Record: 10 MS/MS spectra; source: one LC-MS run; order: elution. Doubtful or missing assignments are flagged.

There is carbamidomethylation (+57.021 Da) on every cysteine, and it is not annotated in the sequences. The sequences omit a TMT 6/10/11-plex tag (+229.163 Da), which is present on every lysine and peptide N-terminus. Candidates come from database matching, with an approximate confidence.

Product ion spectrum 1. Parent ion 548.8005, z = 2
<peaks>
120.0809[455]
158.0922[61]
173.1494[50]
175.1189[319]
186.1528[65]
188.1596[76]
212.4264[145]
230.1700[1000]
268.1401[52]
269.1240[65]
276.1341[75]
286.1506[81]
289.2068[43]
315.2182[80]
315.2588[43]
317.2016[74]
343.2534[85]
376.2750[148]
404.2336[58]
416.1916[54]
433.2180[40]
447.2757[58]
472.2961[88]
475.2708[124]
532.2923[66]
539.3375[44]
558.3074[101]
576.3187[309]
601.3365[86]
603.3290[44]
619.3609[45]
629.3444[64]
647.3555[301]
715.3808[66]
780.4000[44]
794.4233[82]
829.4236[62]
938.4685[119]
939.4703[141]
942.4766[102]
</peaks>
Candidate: SSATAFQR, secure, 99%
Peaks accounted for:
- 230.1700: tag ion
- 120.0809: imm F
- 175.1189: y1
- 576.3187: b4
- 647.3555: b5
- 475.2708: b3
- 558.3074: b4-H2O
- 794.4233: b6
- 286.1506: y2-NH3
- 276.1341: internal FQ
- 317.2016: b1
- 629.3444: b5-H2O
- 158.0922: y1-NH3
- 447.2757: a3
- 404.2336: b2
- 619.3609: a5
- 780.4000: y7
- 289.2068: a1
- 433.2180: y3-NH3

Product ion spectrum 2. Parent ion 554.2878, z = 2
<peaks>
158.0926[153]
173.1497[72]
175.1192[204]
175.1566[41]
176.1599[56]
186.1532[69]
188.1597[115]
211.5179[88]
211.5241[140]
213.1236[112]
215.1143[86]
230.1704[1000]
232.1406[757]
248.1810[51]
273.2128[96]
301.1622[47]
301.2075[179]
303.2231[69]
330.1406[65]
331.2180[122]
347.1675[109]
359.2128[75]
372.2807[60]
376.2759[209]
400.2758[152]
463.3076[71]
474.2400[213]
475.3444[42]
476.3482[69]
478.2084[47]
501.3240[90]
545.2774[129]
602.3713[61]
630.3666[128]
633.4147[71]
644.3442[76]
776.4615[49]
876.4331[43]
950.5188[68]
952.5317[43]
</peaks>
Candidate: AVTEMN(+0.98)GR, secure, 99%
Peaks accounted for:
- 230.1704: tag ion
- 232.1406: y2
- 175.1192: y1
- 301.2075: b1
- 158.0926: y1-NH3
- 400.2758: b2
- 545.2774: parent-H2O^2
- 630.3666: b4
- 347.1675: y3
- 273.2128: a1
- 501.3240: b3
- 215.1143: y2-NH3
- 330.1406: y3-NH3
- 602.3713: a4
- 372.2807: a2
- 478.2084: y4
- 876.4331: b6

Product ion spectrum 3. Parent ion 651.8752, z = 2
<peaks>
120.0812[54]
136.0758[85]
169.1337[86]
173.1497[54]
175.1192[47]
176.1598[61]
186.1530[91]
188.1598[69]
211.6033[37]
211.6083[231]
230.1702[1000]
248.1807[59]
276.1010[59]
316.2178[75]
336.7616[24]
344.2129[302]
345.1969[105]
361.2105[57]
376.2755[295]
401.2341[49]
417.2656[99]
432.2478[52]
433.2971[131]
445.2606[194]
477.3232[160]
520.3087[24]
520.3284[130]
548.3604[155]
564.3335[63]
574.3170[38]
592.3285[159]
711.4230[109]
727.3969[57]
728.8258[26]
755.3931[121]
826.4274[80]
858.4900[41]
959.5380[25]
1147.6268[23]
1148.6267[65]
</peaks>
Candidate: NTFYATK, secure, 99%
Peaks accounted for:
- 230.1702: tag ion
- 344.2129: b1
- 376.2755: y1
- 445.2606: b2
- 477.3232: y2
- 592.3285: b3
- 548.3604: y3
- 755.3931: b4
- 711.4230: y4
- 417.2656: a2
- 136.0758: imm Y
- 826.4274: b5
- 316.2178: a1
- 564.3335: a3
- 727.3969: a4
- 120.0812: imm F
- 858.4900: y5
- 574.3170: b3-H2O
- 959.5380: y6

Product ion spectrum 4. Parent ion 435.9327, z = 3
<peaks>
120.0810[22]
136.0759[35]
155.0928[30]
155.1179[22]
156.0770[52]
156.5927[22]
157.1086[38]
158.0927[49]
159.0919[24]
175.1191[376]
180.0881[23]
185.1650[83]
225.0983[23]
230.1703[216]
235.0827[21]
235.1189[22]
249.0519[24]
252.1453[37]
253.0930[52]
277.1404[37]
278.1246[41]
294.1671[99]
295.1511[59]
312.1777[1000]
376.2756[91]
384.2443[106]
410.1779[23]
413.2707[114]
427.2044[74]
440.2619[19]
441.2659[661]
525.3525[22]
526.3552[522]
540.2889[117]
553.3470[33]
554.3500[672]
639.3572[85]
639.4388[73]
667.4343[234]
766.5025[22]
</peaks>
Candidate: PGGLLVIDHR, secure, 99%
Peaks accounted for:
- 312.1777: y2
- 554.3500: b4
- 441.2659: b3
- 526.3552: a4
- 175.1191: y1
- 667.4343: b5
- 230.1703: tag ion
- 540.2889: y4
- 413.2707: a3
- 384.2443: b2
- 294.1671: y2-H2O
- 639.3572: y5
- 427.2044: y3
- 639.4388: a5
- 295.1511: y2-NH3
- 253.0930: internal DH
- 158.0927: y1-NH3
- 157.1086: y1-H2O
- 225.0983: internal DH-CO
- 410.1779: y3-NH3
- 156.5927: y2^2
- 766.5025: b6

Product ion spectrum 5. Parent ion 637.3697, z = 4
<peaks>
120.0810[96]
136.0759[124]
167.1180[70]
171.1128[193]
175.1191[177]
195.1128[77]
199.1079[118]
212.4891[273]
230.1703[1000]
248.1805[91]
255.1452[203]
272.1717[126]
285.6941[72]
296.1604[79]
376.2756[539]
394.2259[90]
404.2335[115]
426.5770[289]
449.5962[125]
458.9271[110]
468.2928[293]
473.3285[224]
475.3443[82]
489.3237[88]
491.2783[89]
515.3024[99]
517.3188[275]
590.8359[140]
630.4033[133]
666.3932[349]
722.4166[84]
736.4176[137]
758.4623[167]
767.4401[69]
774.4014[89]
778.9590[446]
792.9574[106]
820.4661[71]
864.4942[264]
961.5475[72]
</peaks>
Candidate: SSILQHERPPPLPPTPTPVPR picked at isotope +1, secure, 99%
Peaks accounted for:
- 230.1703: tag ion
- 666.3932: y6
- 468.2928: y4
- 426.5770: b9^3
- 517.3188: b3
- 864.4942: y8
- 255.1452: y2-NH3
- 171.1128: internal PT-CO
- 175.1191: y1
- 758.4623: b5
- 590.8359: b8^2
- 736.4176: b11^2
- 630.4033: b4
- 272.1717: y2
- 199.1079: internal PT
- 404.2335: b2
- 458.9271: b10^3
- 792.9574: b12^2
- 394.2259: b8^3
- 491.2783: b11^3
- 489.3237: a3
- 296.1604: internal PPT
- 195.1128: internal PP
- 961.5475: y9
- 167.1180: internal PP-CO
- 767.4401: y7

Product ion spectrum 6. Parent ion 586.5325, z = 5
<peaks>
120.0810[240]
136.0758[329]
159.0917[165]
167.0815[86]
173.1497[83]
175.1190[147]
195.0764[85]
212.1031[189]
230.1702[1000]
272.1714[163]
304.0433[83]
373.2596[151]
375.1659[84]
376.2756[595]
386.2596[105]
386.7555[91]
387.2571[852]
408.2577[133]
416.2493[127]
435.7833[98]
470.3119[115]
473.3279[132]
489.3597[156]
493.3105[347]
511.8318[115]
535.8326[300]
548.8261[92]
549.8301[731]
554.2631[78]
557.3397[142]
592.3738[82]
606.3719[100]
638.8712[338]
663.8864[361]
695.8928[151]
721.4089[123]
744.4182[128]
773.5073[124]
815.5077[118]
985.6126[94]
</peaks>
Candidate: WKPPMIDNPNYQGIWKPR picked at isotope +1, probable, 95% or WKPPMIDN(+0.98)PNYQGIWKPR, outside chance, 5%
The 1 Da shift has two readings: isotope or deamidation.
Peaks accounted for for the leading candidate:
- 230.1702: tag ion
- 387.2571: b2^2
- 549.8301: b5^2
- 663.8864: b7^2
- 493.3105: y6^2
- 638.8712: y8^2
- 136.0758: imm Y
- 212.1031: internal NP
- 159.0917: imm W
- 272.1714: y2
- 695.8928: y9^2
- 175.1190: y1
- 557.3397: y7^2
- 408.2577: y4^2
- 744.4182: y10^2
- 416.2493: b1
- 773.5073: b2
- 815.5077: y4
- 606.3719: b6^2
- 435.7833: b3^2
- 985.6126: y6
- 548.8261: y7-NH3^2
- 375.1659: internal PNY
- 554.2631: internal PPMID

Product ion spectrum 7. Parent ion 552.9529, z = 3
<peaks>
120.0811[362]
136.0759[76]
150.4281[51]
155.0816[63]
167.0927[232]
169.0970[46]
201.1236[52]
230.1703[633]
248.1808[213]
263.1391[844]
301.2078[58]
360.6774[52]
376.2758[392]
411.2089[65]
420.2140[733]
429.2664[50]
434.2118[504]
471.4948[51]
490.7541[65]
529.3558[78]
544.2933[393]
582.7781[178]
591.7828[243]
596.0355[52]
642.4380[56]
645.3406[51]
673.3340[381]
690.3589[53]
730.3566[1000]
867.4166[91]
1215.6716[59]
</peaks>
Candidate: AQDEGHLSDIVPF, secure, 99%
Peaks accounted for:
- 730.3566: b5
- 263.1391: y2
- 230.1703: tag ion
- 434.2118: b6^2
- 544.2933: b3
- 673.3340: b4
- 120.0811: imm F
- 591.7828: b9^2
- 582.7781: b9-H2O^2
- 867.4166: b6
- 490.7541: b7^2
- 301.2078: b1
- 201.1236: internal LS
- 645.3406: a4
- 429.2664: b2

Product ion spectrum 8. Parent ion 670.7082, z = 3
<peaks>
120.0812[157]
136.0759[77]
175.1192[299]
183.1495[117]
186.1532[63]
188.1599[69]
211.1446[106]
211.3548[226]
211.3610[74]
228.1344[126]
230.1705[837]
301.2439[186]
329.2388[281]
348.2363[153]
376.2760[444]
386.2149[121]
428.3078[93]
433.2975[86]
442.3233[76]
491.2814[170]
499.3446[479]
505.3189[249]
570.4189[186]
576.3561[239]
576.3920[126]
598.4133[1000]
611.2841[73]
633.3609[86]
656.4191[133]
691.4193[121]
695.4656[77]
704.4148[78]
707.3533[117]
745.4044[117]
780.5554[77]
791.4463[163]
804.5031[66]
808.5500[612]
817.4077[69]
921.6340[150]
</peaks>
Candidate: VVLDDKDYFLFR with a sodium ion in place of a proton (+21.982 Da); the site is not settled, uncertain, 40%
Peaks accounted for:
- 230.1705: tag ion
- 175.1192: y1
- 329.2388: b1
- 301.2439: a1
- 120.0812: imm F
- 656.4191: b4
- 745.4044: y5
- 428.3078: b2
- 633.3609: b7^2
- 136.0759: imm Y

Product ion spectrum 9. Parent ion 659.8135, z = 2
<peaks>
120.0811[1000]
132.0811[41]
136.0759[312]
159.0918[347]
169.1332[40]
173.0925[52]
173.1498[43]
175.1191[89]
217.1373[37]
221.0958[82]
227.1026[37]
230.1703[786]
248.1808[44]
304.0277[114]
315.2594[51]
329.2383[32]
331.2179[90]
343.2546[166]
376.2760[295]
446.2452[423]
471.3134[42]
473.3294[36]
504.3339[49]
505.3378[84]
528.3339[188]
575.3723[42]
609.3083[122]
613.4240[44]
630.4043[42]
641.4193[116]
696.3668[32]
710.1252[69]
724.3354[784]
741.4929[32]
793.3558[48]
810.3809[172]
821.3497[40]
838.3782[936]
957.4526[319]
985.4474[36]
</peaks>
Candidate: TDYDNFLMA, secure, 99%
Peaks accounted for:
- 120.0811: imm F
- 838.3782: b5
- 230.1703: tag ion
- 724.3354: b4
- 446.2452: b2
- 957.4526: a6
- 136.0759: imm Y
- 810.3809: a5
- 609.3083: b3
- 331.2179: b1
- 221.0958: y2
- 821.3497: b5-NH3
- 985.4474: b6

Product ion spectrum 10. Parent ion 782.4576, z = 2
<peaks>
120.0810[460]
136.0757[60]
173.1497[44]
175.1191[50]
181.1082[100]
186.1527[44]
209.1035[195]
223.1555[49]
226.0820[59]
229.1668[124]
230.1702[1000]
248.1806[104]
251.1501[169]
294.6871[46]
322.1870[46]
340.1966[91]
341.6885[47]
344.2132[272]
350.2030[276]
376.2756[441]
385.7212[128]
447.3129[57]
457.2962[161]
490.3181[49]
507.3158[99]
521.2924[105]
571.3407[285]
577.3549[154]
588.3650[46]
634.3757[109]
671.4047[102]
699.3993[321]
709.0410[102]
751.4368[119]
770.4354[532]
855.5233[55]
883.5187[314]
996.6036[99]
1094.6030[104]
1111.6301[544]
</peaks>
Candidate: NLNQALLDLHAL, secure, 99%
Peaks accounted for:
- 230.1702: tag ion
- 1111.6301: b8
- 770.4354: b5
- 699.3993: b4
- 883.5187: b6
- 571.3407: b3
- 344.2132: b1
- 457.2962: b2
- 1094.6030: b8-NH3
- 671.4047: a4
- 996.6036: b7
- 340.1966: y3
- 855.5233: a6
- 322.1870: y3-H2O

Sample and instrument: Species of origin: Mus musculus. Mice were colonized from birth with the minimal microbiota Oligo-MM with or without Extibacter muris and fed a low-fat or high-fat diet for eight weeks. Liver proteomes were measured by TMT-labelled untargeted proteomics to assess the effect of E. muris colonization. The sample: material: liver. Proteins were digested with trypsin. For these measurements the instrument was Q Exactive HF.